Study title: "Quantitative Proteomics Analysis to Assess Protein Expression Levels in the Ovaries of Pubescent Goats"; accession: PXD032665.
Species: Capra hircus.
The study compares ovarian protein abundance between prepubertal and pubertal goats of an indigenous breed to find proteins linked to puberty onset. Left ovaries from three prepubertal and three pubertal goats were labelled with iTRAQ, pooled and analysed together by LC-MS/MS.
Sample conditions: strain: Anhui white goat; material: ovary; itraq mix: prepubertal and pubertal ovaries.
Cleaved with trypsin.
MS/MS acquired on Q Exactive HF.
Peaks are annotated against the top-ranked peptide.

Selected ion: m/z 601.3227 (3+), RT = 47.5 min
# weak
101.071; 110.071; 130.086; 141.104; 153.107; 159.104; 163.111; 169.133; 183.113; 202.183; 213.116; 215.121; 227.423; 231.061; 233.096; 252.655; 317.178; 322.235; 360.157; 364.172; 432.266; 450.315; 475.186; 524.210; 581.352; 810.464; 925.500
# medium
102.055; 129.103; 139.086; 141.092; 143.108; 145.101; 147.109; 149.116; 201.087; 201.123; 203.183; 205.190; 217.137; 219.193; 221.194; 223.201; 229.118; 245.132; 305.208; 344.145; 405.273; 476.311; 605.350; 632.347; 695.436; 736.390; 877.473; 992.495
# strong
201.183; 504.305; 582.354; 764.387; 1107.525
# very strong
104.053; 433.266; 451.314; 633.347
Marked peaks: y1 +K[+304.2054] 451.314 | y2 +M 582.354 | y3 +L 695.436 | y4 +D 810.464 | y5 +D 925.500 | b1 +[+304.2054]-Q 433.266 | b2 +A 504.305 | b3 +E 633.347 | b4 +M 764.387 | b5 +L 877.473 | b6 +D 992.495 | b7 +D 1107.525 | a1 405.273 | a2 476.311 | a3 605.350 | a4 736.390 | internal AE 201.087 | internal LD-CO 201.123 | internal ML-CO 217.137 | internal LD 229.118 | internal DD 231.061 | internal ML 245.132 | internal LDD 344.145 | internal MLD 360.157 | internal MLDD 475.186 | Q immonium 101.071 | E immonium 102.055 | M immonium 104.053 | whole tag 305.208
Best match: [+304.2054]-QAEMLDDLMK[+304.2054]
Estimated confidence: 0.99
PTMs: an iTRAQ 8-plex tag on the N-terminus and an iTRAQ 8-plex tag on K10
Molecular formula: C63[13C]14H132N18[15N]2O24S2
Calculated mass: 1800.9575 Da
Error: -6.2 ppm
Share of listed intensity explained: 72%
Observed mass: 1800.946 Da
Stretches of unproven order: none